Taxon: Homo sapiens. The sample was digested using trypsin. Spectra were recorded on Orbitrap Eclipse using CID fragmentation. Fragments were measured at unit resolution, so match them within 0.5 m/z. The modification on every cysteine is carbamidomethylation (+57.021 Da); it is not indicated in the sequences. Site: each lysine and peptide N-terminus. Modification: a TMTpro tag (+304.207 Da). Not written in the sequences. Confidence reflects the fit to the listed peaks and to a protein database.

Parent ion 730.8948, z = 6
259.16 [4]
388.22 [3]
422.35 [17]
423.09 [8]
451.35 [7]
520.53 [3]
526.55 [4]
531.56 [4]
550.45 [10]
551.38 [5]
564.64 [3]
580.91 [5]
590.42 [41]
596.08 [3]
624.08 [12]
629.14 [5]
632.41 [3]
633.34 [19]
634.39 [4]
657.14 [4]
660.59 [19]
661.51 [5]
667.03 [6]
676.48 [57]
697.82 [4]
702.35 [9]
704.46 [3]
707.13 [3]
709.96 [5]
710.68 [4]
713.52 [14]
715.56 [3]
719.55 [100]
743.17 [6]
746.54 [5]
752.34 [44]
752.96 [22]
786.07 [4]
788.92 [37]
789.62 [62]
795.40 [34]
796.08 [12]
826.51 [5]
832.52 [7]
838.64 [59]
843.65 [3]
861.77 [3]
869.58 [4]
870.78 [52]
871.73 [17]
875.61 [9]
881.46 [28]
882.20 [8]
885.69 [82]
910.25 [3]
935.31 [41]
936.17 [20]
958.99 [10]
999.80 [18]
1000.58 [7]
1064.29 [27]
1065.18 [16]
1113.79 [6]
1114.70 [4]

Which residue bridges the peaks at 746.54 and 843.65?
Difference 97.11, in line with proline (P) (residue mass 97.05).

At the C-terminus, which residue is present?
K = lysine.

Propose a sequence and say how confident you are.
- VTEGTIREEQEYEEEVEEEPRPAAKPPVVK - 99%

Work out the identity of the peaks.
[(422.35, "y5(2+)"), (451.35, "y1"), (550.45, "y2"), (551.38, "y2+i"), (632.41, "y3-17"), (660.59, "b9(2+)"), (746.54, "y4"), (752.34, "y15(3+)"), (788.92, "b11(2+)"), (795.40, "y16(3+)"), (826.51, "y5-17"), (838.64, "y17(3+)"), (843.65, "y5"), (870.78, "b12(2+)"), (881.46, "y18(3+)"), (935.31, "b13(2+)"), (999.80, "b14(2+)"), (1064.29, "b15(2+) or y22(3+)"), (1113.79, "b16(2+)")]